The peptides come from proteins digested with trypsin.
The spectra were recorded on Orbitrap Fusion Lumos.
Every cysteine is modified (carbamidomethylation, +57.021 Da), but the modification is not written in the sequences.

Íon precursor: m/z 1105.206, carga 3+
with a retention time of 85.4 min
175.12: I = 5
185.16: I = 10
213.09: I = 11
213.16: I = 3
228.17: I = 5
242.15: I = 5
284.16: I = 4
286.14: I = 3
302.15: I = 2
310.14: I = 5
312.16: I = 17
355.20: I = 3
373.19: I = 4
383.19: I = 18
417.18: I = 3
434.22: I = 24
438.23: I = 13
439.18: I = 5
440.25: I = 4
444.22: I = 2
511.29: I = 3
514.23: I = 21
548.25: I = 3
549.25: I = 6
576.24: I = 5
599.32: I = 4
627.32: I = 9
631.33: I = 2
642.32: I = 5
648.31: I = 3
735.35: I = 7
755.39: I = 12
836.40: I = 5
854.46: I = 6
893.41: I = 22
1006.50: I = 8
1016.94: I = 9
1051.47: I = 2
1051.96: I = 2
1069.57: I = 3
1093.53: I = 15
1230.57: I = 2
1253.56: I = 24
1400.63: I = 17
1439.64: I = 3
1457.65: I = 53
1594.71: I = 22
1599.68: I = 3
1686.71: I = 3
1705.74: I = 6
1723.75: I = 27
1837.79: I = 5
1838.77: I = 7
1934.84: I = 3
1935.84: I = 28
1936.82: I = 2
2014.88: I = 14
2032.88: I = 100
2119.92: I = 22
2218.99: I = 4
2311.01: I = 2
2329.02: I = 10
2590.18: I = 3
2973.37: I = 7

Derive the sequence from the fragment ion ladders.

With a charge of 3+, the precursor at m/z 1105.206 amounts to 3312.596 Da as a neutral molecule.

The y series goes from the C-terminus, and its starting value is water plus a proton (19.018):
y1 175.12: +156.10 = R
y3 434.22: +259.10 = perhaps C(+57.02) + V, or M + Q (order unknown)
y4 549.25: +115.03 = D
y5 648.31: +99.06 = V
y6 735.35: +87.04 = S
y7 836.40: +101.05 = T
y8 893.41: +57.01 = G
y9 1006.50: +113.09 = L/I
y10 1093.53: +87.03 = S
y11 1253.56: +160.03 = C(+57.02)
y12 1400.63: +147.07 = F
y13 1457.65: +57.02 = G
y14 1594.71: +137.06 = H
y15 1723.75: +129.04 = E
y16 1838.77: +115.02 = D
y18 2032.88: +194.11 = a mass that would fit P + P
y19 2119.92: +87.04 = S
y20 2218.99: +99.07 = V
y(n) 2973.37: +754.38 = a gap (residues unknown)
Remaining mass between the last y ion and MH+: 340.23 = a gap (residues unknown)

Combined: (340.23 Da)(754.38 Da)VS(194.11 Da)DEHGFCSLGTSVD(259.10 Da)R. These steps give only the mass of each gap. Each L may be isoleucine.

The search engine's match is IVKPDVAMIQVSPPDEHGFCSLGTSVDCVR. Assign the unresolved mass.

340.23 = IVK (calculated 340.247)
754.38 = PDVAMIQ (calculated 754.368)
194.11 = PP (calculated 194.106)
259.10 = C(+57.02)V (calculated 259.099)
Its calculated mass is 3312.594 Da, and the precursor gives 3312.596.

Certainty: 99%
What each peak is:
* 2032.88 = y18
* 1457.65 = y13
* 1935.84 = y17
* 1723.75 = y15
* 434.22 = y3
* 1253.56 = y11
* 893.41 = y8
* 2119.92 = y19
* 1594.71 = y14
* 514.23 = PDVAM internal
* 383.19 = PDVA internal
* 1400.63 = y12
* 312.16 = PDV internal
* 1093.53 = y10
* 2014.88 = y18-H2O
* 213.09 = PD internal
* 2329.02 = y21-H2O
* 185.16 = a2
* 627.32 = PDVAMI internal
* 1016.94 = y18^2
* 1006.50 = y9
* 735.35 = y6
* 2973.37 = y27
* 1838.77 = y16
* 1705.74 = y15-H2O
* 549.25 = y4
* 439.18 = PPDE internal
* 836.40 = y7
* 310.14 = PPD internal
* 175.12 = y1
* 228.17 = VK internal
* 576.24 = PPDEH internal
* 242.15 = IQ internal
* 2218.99 = y20
* 440.25 = VKPD internal
* 284.16 = VSP internal
* 373.19 = MIQ internal
* 1439.64 = y13-H2O
* 648.31 = y5
* 213.16 = b2
* 286.14 = DVA internal
* 444.22 = AMIQ internal
* 1230.57 = y22^2
* 1051.96 = y19-NH3^2
* 1051.47 = y19-H2O^2
* 302.15 = VAM internal